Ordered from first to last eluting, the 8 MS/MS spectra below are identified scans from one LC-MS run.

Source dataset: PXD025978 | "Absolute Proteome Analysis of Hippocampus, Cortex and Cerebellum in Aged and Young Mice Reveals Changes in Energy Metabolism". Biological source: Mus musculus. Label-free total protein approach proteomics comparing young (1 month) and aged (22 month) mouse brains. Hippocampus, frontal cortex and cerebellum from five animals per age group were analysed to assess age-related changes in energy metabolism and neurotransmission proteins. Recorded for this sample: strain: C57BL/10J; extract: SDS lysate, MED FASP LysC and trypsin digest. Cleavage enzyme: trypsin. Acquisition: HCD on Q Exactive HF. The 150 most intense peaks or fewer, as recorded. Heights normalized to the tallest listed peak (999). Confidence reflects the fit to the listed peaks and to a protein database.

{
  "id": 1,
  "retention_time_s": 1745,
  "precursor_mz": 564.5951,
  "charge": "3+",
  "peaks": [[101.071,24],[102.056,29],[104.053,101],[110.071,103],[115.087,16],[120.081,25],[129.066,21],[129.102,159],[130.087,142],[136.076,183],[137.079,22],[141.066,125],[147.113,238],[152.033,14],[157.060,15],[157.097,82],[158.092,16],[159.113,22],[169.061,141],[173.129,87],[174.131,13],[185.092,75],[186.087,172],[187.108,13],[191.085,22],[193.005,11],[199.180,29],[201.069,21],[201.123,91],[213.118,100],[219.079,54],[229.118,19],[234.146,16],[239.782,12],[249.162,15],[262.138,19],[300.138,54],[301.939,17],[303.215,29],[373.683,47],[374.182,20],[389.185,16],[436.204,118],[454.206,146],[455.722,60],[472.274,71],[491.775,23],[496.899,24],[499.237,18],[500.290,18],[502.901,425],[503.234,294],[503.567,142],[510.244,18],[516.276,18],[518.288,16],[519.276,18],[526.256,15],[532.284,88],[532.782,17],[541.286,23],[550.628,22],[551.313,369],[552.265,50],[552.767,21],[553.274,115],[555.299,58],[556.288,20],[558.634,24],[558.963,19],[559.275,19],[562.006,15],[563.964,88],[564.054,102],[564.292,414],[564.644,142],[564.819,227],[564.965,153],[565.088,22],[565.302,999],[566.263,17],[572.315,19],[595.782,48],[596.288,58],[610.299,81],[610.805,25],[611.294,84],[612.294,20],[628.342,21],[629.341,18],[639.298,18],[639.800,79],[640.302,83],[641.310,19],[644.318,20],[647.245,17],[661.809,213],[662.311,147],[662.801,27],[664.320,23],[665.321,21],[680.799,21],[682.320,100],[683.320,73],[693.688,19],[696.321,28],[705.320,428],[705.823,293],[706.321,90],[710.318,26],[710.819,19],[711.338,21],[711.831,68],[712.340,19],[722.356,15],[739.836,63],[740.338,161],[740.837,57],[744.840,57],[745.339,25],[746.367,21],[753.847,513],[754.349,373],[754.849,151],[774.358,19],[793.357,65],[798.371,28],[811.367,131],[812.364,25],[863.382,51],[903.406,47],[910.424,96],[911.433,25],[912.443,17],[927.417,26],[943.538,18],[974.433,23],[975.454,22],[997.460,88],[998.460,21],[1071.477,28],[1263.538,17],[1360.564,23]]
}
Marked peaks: 147.113 [y1]; 262.138 [y2]; 436.204 [y4]; 863.382 [y9]; 510.244 [y10++]; 610.299 [y12++]; 661.809 [y13++]; 705.320 [y14++]; 753.847 [y15++]; 502.901 [y15+++]; 186.087 [b2]; 129.102 [y1-H2O]; 130.087 [y1-NH3]; 696.321 [y14-H2O++]; 744.840 [y15-H2O++]; 169.061 [b2-NH3]; 158.092 [a2]; 644.318 [internal-PSCSIR]; 503.234 [y15+++ iso1]; 503.567 [y15+++ iso2]; 610.805 [y12++ iso1]; 662.311 [y13++ iso1]; 705.823 [y14++ iso1]; 706.321 [y14++ iso2]; 745.339 [y15-H2O++ iso1]; 754.349 [y15++ iso1]; 754.849 [y15++ iso2]
Best hit: ANPSCSIRPGTGDSSDK
Match confidence: 99%
Not ruled out: none found
Modifications: none; Theoretical neutral mass: 1690.7581 Da; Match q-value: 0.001

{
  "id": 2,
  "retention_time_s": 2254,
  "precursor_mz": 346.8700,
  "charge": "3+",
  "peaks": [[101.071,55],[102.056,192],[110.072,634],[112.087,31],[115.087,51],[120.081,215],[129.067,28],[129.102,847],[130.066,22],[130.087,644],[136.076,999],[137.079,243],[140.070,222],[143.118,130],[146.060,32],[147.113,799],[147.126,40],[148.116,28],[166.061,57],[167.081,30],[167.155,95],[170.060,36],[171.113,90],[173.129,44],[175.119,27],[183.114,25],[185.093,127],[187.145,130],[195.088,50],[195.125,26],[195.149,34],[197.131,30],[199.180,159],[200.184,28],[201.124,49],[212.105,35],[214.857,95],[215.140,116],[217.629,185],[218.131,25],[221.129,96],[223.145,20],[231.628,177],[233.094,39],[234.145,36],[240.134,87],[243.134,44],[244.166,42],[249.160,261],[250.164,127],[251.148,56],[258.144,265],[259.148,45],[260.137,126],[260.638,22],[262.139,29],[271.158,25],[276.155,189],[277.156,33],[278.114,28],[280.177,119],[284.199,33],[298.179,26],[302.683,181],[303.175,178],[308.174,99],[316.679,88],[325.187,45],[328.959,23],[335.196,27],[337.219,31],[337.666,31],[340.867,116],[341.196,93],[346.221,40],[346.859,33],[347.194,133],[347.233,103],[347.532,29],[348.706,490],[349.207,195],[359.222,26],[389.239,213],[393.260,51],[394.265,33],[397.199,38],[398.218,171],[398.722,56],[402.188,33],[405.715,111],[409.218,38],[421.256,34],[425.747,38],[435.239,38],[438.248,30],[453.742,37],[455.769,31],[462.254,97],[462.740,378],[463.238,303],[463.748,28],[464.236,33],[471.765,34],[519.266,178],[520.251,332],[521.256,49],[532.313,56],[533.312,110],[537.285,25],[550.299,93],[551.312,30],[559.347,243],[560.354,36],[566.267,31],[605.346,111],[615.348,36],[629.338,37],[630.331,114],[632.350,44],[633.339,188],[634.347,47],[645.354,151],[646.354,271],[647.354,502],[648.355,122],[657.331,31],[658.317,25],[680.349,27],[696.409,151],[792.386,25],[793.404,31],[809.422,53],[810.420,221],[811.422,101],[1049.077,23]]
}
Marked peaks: 147.113 [y1]; 276.155 [y2]; 389.239 [y3]; 195.125 [y3++]; 559.347 [y5]; 280.177 [y5++]; 696.409 [y6]; 348.706 [y6++]; 455.769 [y8++]; 537.285 [b5]; 129.102 [y1-H2O]; 130.087 [y1-NH3]; 258.144 [y2-H2O]; 130.066 [y2-NH3++]; 212.105 [b2-H2O]; 325.187 [b3-H2O]; 231.628 [b4-H2O++]; 519.266 [b5-H2O]; 520.251 [b5-NH3]; 260.137 [b5-H2O++]; 632.350 [b6-H2O]; 633.339 [b6-NH3]; 316.679 [b6-H2O++]; 101.071 [a1]; 340.867 [prec-H2O+++]; 341.196 [prec-NH3+++]; 284.199 [internal-GIL]; 308.174 [internal-IHG]; 409.218 [internal-TIHG]; 421.256 [internal-IHGI]; 102.056 [imm. E]; 110.072 [imm. H]; 148.116 [y1 iso1]; 259.148 [y2-H2O iso1]; 260.638 [b5-H2O++ iso1]; 277.156 [y2 iso1]; 349.207 [y6++ iso1]; 521.256 [b5-NH3 iso1]; 560.354 [y5 iso1]; 634.347 [b6-NH3 iso1]
Best hit: QTIHGILEK
Match confidence: 99%
Not ruled out: none found
Modifications: none; Theoretical neutral mass: 1037.5869 Da; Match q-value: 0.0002

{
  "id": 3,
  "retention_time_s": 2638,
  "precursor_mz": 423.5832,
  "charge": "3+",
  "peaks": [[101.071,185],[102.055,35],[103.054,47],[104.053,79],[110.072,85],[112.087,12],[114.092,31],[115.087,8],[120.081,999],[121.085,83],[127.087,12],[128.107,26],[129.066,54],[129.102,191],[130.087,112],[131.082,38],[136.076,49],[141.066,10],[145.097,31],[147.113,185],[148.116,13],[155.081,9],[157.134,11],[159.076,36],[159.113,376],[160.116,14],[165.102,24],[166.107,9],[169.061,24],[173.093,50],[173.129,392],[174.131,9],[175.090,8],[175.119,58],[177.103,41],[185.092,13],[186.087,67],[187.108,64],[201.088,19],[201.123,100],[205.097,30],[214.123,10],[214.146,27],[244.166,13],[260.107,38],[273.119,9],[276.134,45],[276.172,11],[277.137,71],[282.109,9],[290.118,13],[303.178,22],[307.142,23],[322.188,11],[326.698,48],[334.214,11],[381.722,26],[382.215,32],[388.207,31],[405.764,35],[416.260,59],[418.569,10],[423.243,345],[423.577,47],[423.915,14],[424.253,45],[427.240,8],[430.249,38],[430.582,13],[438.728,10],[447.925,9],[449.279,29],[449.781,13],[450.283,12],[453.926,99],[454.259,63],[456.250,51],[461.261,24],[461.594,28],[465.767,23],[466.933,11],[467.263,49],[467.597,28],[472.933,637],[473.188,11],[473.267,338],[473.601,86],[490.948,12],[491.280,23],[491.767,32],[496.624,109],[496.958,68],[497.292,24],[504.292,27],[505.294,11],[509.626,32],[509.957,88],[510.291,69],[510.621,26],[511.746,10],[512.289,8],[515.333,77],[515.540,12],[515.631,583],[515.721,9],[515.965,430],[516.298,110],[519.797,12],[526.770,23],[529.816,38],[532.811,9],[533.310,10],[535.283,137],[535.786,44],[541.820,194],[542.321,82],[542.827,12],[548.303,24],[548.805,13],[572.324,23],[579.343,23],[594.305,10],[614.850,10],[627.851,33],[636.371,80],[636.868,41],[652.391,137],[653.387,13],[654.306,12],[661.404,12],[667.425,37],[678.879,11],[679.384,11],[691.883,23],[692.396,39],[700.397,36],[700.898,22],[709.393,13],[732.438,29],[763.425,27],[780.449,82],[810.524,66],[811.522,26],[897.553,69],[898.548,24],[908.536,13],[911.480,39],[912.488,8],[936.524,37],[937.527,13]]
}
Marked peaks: 147.113 [y1]; 810.524 [y7]; 405.764 [y7++]; 897.553 [y8]; 449.279 [y8++]; 541.820 [y10++]; 187.108 [b2]; 129.102 [y1-H2O]; 130.087 [y1-NH3]; 532.811 [y10-H2O++]; 533.310 [y10-NH3++]; 159.113 [a2]; 101.071 [imm. Q]; 112.087 [imm. R-NH3]; 148.116 [y1 iso1]; 160.116 [a2 iso1]; 449.781 [y8++ iso1]; 450.283 [y8++ iso2]; 542.321 [y10++ iso1]; 542.827 [y10++ iso2]; 811.522 [y7 iso1]
Best hit: SVGQSPLRSPLK
Match confidence: 90%
Not ruled out: none found
Modifications: none; Theoretical neutral mass: 1267.7248 Da; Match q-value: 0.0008
Probable co-eluting peptide: TVSAMQHVLQR (3+), giving 175.119 [y1]; 201.123 [b2]; 303.178 [y2]; 416.260 [y3]; 515.333 [y4]; 652.391 [y5]; 780.449 [y6]

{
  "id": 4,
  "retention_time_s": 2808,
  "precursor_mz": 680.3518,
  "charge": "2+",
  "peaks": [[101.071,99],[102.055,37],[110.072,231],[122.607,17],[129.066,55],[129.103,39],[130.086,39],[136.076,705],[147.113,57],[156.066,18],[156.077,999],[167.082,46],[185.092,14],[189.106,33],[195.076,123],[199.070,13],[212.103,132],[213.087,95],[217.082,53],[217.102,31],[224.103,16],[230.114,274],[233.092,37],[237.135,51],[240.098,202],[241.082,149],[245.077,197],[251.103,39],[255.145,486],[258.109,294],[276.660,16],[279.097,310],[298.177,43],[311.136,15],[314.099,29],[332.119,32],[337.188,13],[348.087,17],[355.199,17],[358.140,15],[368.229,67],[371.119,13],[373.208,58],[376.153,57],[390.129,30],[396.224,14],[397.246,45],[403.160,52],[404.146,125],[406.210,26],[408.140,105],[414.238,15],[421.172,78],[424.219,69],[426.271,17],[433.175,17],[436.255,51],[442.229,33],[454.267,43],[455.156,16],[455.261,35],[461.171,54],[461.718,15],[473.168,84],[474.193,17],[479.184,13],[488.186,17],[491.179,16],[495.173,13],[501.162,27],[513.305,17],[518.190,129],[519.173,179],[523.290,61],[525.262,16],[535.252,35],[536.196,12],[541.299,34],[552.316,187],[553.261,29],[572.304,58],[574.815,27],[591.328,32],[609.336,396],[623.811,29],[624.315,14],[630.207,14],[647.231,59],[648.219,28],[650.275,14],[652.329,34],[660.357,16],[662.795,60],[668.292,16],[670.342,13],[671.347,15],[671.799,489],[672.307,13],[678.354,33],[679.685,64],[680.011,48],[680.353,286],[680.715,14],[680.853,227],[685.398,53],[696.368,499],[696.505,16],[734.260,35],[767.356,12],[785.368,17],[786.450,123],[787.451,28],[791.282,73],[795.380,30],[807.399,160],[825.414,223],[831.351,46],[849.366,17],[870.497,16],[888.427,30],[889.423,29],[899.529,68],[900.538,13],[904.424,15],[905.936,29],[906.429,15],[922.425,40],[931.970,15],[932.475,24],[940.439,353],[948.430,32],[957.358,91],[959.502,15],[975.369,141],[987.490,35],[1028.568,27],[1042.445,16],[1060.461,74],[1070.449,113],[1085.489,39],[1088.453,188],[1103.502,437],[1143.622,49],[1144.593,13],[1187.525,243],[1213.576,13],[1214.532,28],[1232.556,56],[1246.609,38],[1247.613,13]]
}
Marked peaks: 147.113 [y1]; 373.208 [y3]; 685.398 [y6]; 786.450 [y7]; 899.529 [y8]; 1028.568 [y9]; 572.304 [y10++]; 1246.609 [y11]; 623.811 [y11++]; 217.102 [b2]; 461.171 [b4]; 888.427 [b8]; 987.490 [b9]; 1213.576 [b11]; 129.103 [y1-H2O]; 130.086 [y1-NH3]; 355.199 [y3-H2O]; 454.267 [y4-H2O]; 189.106 [a2]; 433.175 [a4]; 959.502 [a9]; 671.347 [prec-H2O++]; 680.353 [prec++]; 102.055 [imm. E]; 624.315 [y11++ iso1]; 680.853 [prec++ iso1]; 787.451 [y7 iso1]; 889.423 [b8 iso1]; 900.538 [y8 iso1]; 1247.613 [y11 iso1]
Best hit: ICDEITGRVPEK
Match confidence: 90%
Not ruled out: none found
Modifications: none; Theoretical neutral mass: 1358.6864 Da; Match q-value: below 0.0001

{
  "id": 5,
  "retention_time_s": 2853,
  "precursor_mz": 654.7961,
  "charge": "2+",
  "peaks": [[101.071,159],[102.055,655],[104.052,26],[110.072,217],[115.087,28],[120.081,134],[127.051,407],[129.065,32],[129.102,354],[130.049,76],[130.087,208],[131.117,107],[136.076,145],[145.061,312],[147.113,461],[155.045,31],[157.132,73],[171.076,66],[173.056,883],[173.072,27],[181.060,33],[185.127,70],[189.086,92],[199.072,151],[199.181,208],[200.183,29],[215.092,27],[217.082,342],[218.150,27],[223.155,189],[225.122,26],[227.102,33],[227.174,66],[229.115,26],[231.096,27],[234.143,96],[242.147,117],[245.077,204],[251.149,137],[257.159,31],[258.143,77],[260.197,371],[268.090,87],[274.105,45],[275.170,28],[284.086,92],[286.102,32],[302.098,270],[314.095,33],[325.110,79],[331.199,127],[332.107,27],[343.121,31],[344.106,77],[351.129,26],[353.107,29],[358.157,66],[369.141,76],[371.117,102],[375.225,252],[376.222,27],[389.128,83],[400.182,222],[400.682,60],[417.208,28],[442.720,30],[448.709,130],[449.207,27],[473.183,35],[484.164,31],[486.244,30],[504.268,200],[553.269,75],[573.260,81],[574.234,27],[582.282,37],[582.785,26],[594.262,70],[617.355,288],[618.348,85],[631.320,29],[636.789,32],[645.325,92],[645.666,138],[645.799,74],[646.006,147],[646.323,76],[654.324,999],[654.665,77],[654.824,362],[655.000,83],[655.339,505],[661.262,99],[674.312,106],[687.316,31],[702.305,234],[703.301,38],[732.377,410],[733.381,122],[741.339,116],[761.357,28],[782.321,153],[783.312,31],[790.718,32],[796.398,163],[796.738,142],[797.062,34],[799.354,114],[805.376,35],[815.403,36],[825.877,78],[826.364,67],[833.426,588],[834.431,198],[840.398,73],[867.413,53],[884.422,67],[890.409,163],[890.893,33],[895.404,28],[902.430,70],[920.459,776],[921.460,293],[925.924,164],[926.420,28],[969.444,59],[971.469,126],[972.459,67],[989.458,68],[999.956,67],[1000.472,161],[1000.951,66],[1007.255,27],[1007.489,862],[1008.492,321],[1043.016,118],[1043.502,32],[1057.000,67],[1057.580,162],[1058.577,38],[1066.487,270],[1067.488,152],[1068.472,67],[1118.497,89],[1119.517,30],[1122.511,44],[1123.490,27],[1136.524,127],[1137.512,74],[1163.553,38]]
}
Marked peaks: 147.113 [y1]; 260.197 [y2]; 375.225 [y3]; 504.268 [y4]; 617.355 [y5]; 732.377 [y6]; 833.426 [y7]; 920.459 [y8]; 1007.489 [y9]; 1136.524 [y10]; 173.056 [b2]; 302.098 [b3]; 389.128 [b4]; 129.102 [y1-H2O]; 130.087 [y1-NH3]; 155.045 [b2-H2O]; 284.086 [b3-H2O]; 371.117 [b4-H2O]; 145.061 [a2]; 274.105 [a3]; 171.076 [internal-ST-H2O]; 189.086 [internal-ST]; 199.072 [internal-ES-H2O]; 217.082 [internal-ES]; 245.077 [internal-DE]; 332.107 [internal-DES]; 102.055 [imm. E]; 733.381 [y6 iso1]; 834.431 [y7 iso1]; 921.460 [y8 iso1]; 1008.492 [y9 iso1]
Best hit: GDESSTDLEDLK
Match confidence: 99%
Not ruled out: none found
Modifications: none; Theoretical neutral mass: 1307.5729 Da; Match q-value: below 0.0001

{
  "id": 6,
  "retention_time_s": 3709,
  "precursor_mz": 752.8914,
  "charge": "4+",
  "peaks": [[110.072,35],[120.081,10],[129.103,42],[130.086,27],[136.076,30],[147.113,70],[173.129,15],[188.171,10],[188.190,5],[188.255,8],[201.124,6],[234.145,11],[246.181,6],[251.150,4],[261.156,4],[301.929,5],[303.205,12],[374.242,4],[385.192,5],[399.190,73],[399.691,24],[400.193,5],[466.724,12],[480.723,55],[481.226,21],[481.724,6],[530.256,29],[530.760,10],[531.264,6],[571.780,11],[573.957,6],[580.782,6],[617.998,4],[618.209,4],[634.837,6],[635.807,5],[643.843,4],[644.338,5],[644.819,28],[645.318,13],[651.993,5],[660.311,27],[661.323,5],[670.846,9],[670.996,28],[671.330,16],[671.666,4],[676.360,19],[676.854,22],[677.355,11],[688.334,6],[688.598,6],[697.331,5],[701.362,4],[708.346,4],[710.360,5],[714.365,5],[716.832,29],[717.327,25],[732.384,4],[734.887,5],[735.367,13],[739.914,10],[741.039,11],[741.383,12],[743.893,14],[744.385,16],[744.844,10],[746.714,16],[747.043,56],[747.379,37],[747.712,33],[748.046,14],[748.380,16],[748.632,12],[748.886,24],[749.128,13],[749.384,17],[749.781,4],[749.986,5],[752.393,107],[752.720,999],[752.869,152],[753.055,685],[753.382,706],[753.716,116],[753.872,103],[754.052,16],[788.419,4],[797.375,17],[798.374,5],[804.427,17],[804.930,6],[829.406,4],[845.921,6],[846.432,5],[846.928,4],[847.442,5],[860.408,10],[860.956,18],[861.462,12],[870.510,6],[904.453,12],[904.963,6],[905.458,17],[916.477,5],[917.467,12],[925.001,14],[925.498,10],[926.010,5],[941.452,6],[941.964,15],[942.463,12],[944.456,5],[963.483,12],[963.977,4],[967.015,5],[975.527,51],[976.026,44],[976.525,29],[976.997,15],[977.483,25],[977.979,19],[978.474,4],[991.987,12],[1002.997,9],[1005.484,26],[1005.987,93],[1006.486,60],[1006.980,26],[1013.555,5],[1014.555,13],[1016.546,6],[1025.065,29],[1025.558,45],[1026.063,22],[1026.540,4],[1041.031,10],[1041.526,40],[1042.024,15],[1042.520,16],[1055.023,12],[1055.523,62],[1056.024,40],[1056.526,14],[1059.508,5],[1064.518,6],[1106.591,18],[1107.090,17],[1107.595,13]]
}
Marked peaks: 147.113 [y1]; 739.914 [y12++]; 804.427 [y13++]; 925.001 [y15++]; 975.527 [y16++]; 1025.065 [y17++]; 1106.591 [y18++]; 660.311 [b6]; 797.375 [b7]; 399.190 [b7++]; 480.723 [b8++]; 1059.508 [b9]; 530.256 [b9++]; 580.782 [b10++]; 644.819 [b11++]; 701.362 [b12++]; 1064.518 [b18++]; 129.103 [y1-H2O]; 130.086 [y1-NH3]; 916.477 [y15-NH3++]; 967.015 [y16-NH3++]; 1016.546 [y17-NH3++]; 571.780 [b10-H2O++]; 635.807 [b11-H2O++]; 991.987 [b17-NH3++]; 1055.523 [b18-H2O++]; 748.632 [prec-NH3++++]; 173.129 [internal-VT-CO]; 201.124 [internal-VT]; 110.072 [imm. H]; 136.076 [imm. Y]; 399.691 [b7++ iso1]; 400.193 [b7++ iso2]; 481.226 [b8++ iso1]; 481.724 [b8++ iso2]; 530.760 [b9++ iso1]; 531.264 [b9++ iso2]; 645.318 [b11++ iso1]; 748.886 [prec-NH3++++ iso1]; 798.374 [b7 iso1]; 804.930 [y13++ iso1]; 925.498 [y15++ iso1]; 976.026 [y16++ iso1]; 976.525 [y16++ iso2]; 1056.024 [b18-H2O++ iso1]; 1056.526 [b18-H2O++ iso2]; 1107.090 [y18++ iso1]; 1107.595 [y18++ iso2]
Best hit: RAAMTEHYVTQLELQDLQERHQALK
Match confidence: 90%
Not ruled out: none found
Modifications: none; Theoretical neutral mass: 3007.5298 Da; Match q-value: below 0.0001

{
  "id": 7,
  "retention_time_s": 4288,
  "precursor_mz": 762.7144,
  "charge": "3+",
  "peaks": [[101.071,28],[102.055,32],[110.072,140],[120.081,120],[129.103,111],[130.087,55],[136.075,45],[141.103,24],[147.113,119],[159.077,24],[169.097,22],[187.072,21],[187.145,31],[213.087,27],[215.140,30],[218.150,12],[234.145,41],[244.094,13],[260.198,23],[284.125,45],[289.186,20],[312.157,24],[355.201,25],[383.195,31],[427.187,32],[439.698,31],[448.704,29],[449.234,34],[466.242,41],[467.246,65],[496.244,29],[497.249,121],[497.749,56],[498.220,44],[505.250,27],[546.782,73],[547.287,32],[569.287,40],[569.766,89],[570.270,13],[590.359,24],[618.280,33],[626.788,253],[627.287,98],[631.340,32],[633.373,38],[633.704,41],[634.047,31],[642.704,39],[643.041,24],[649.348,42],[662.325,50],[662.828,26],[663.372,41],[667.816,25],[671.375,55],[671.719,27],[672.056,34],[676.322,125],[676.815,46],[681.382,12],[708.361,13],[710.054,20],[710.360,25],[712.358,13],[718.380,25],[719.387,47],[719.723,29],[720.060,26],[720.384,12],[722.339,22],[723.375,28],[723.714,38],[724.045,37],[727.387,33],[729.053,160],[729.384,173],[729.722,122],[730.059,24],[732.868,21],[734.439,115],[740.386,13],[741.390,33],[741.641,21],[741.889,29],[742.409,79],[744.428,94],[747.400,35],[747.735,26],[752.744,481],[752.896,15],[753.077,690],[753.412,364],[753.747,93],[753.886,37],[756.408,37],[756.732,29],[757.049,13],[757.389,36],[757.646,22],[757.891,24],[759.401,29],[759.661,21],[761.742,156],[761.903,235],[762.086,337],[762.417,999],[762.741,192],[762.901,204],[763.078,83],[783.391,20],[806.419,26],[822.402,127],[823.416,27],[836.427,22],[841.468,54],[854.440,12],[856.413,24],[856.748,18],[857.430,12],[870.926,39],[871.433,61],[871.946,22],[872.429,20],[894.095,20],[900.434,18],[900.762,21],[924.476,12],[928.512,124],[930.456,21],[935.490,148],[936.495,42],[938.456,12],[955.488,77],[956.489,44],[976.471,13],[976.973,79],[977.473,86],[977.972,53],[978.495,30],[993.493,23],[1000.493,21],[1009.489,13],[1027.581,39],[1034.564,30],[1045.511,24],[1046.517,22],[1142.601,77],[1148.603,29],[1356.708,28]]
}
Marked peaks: 147.113 [y1]; 218.150 [y2]; 289.186 [y3]; 590.359 [y6]; 719.387 [y7]; 822.402 [y8]; 935.490 [y9]; 1034.564 [y10]; 1148.603 [y11]; 187.072 [b2]; 244.094 [b3]; 722.339 [b7]; 448.704 [b9++]; 1009.489 [b10]; 505.250 [b10++]; 569.766 [b11++]; 626.788 [b12++]; 676.322 [b13++]; 732.868 [b14++]; 129.103 [y1-H2O]; 130.087 [y1-NH3]; 439.698 [b9-H2O++]; 496.244 [b10-H2O++]; 618.280 [b12-NH3++]; 667.816 [b13-NH3++]; 159.077 [a2]; 757.049 [prec-NH3+++]; 101.071 [imm. Q]; 102.055 [imm. E]; 110.072 [imm. H]; 570.270 [b11++ iso1]; 627.287 [b12++ iso1]; 720.384 [y7 iso1]; 936.495 [y9 iso1]
Best hit: DAGQGRHSSLENVLCETSLAAK
Match confidence: 99%
Not ruled out: none found
Modifications: none; Theoretical neutral mass: 2285.1070 Da; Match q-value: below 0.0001

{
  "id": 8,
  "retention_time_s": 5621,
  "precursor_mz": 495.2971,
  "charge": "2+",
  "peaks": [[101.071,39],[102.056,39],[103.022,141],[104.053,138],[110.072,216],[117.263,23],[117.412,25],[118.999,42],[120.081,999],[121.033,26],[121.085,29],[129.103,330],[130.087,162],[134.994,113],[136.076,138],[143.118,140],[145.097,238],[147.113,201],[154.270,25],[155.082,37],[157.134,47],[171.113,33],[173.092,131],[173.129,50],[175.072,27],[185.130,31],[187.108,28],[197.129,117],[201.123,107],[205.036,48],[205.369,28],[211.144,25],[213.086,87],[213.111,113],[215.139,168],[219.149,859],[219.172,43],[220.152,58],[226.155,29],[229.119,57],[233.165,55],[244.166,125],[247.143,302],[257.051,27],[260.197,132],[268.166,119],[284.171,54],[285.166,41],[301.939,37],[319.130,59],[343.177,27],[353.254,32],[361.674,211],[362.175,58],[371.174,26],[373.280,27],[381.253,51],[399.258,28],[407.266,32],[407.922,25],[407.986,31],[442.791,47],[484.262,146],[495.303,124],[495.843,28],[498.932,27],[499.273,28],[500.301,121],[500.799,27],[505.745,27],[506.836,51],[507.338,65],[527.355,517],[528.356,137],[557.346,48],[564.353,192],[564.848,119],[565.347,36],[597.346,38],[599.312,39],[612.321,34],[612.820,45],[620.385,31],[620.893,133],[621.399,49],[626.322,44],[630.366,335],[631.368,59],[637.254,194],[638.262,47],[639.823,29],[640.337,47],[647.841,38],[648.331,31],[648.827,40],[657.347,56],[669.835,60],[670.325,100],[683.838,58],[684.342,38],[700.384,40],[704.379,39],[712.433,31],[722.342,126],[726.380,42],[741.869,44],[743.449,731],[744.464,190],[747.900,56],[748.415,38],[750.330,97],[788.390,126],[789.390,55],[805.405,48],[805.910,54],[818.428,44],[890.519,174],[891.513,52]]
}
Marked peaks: 147.113 [y1]; 260.197 [y2]; 373.280 [y3]; 527.355 [y5]; 630.366 [y6]; 743.449 [y7]; 890.519 [y8]; 247.143 [b2]; 129.103 [y1-H2O]; 130.087 [y1-NH3]; 219.149 [a2]; 143.118 [internal-GL-CO]; 155.082 [internal-PG]; 171.113 [internal-GL]; 268.166 [internal-PGL]; 371.174 [internal-LCPG]; 381.253 [internal-PGLL]; 120.081 [imm. F]; 121.085 [imm. F iso1]; 220.152 [a2 iso1]; 528.356 [y5 iso1]; 631.368 [y6 iso1]
Best hit: VFLCPGLLK
Match confidence: 99%
Not ruled out: none found
Modifications: none; Theoretical neutral mass: 988.5780 Da; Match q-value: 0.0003